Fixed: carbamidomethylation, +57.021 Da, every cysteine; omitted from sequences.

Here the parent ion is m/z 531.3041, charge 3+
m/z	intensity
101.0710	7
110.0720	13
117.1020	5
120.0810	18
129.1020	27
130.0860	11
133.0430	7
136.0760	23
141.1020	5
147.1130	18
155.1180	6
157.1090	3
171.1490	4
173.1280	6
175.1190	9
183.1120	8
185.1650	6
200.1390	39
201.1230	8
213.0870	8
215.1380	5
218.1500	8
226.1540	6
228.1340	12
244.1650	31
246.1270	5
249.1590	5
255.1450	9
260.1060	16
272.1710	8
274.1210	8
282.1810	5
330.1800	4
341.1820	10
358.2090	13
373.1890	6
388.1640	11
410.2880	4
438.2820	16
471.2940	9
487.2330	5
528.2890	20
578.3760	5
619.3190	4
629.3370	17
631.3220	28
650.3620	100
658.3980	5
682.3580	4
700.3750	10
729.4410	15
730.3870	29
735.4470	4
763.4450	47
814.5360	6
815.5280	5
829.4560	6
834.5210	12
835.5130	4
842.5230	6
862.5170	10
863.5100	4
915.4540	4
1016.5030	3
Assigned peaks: y1 (147.1130); y2 (244.1650); y3 (358.2090); y4 (471.2940); y5 (631.3220); y6 (730.3870); y7 (829.4560); b4 (438.2820); b6 (650.3620); b7 (763.4450); b8 (862.5170); y1-H2O (129.1020); y1-NH3 (130.0860); y2-H2O (226.1540); y3-NH3 (341.1820); b3-H2O++ (175.1190); a4 (410.2880); a7 (735.4470); a8 (834.5210); int LN-CO (200.1390); int PD (213.0870); int LN (228.1340); int CL-CO (246.1270); int VC (260.1060); int CL (274.1210); int PLA (282.1810); int VCL (373.1890); int CLN (388.1640); int VCLN (487.2330); immonium C(cam) (133.0430)
Best candidate: RPLAPDLVVCLNPK - 99%
PTMs: only the fixed ones | Precursor error: -0.7 ppm | Intensity explained: 66% | Protein match: Small ribosomal subunit protein uS2m (mrp4, V5ILE0) | Measured neutral mass: 1590.890 Da

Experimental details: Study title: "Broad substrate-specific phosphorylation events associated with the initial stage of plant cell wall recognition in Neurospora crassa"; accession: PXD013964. Source species: Neurospora crassa. Experimental condition: strain: FGSC 2489; genotype: wild type; medium: Vogel's salts, pre-grown on 2% sucrose; treatment: glucomannodextrins; dose: 2 mM; time: 2 minute. Digestion: trypsin. Source instrument: Q Exactive.